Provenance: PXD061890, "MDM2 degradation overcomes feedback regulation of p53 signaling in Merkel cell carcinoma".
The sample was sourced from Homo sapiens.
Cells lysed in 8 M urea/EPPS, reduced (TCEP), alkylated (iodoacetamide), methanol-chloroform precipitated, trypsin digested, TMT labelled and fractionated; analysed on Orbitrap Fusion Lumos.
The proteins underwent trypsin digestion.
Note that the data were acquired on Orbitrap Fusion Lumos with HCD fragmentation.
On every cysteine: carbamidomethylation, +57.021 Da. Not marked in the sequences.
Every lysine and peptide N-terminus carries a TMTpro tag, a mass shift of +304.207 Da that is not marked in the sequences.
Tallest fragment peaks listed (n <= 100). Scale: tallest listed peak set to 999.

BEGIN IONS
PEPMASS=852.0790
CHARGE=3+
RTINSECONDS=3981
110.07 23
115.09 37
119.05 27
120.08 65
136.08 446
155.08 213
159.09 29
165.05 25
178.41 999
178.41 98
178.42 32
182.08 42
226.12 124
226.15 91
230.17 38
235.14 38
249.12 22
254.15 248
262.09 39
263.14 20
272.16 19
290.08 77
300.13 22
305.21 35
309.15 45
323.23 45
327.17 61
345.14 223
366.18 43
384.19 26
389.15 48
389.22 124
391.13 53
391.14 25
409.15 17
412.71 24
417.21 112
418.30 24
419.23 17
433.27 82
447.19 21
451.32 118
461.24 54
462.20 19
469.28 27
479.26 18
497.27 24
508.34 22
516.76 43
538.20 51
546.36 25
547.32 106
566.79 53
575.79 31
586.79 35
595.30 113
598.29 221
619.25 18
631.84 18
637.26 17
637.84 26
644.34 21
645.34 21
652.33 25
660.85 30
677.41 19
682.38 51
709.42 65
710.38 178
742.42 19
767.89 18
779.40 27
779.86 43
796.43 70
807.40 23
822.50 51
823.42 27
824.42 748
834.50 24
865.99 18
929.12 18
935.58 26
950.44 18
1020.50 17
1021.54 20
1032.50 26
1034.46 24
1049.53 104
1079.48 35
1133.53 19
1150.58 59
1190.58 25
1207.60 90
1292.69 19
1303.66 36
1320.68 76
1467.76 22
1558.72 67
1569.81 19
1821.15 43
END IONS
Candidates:
1) QNYNPQTGIFTCEVPGVYY | 99%
Calculated mass: 2553.2171 Da; Mass error: -0.7 ppm; Explained intensity: 50%; Bond coverage: 12 of 18; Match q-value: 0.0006; Organism: Homo sapiens; Neutral mass: 2553.215 Da; Peptide ends: one end was not made by the enzyme; Order taken from the database: P5-Q6, T11-V14, P15-V17
Fragment ions: {"182.08": "y1", "345.14": "y2", "598.29": "y5", "433.27": "b1", "547.32": "b2", "710.38": "b3", "824.42": "b4", "1049.53": "b6", "1150.58": "b7", "1207.60": "b8", "1320.68": "b9", "1467.76": "b10", "807.40": "b4-17", "1032.50": "b6-17", "1190.58": "b8-17", "1303.66": "b9-17", "682.38": "a3", "796.43": "a4", "1021.54": "a6", "1292.69": "a9", "254.15": "VPG internal", "272.16": "TGI internal", "309.15": "PQT-18 internal", "327.17": "PQT internal", "384.19": "PQTG internal", "389.15": "CEV internal", "391.13": "TCE internal", "391.14": "FTC-18 internal", "409.15": "FTC internal", "417.21": "PGVY internal", "419.23": "TGIF internal", "497.27": "PQTGI internal", "538.20": "FTCE internal", "644.34": "PQTGIF internal", "120.08": "immonium F", "136.08": "immonium Y", "305.21": "cleaved tag"}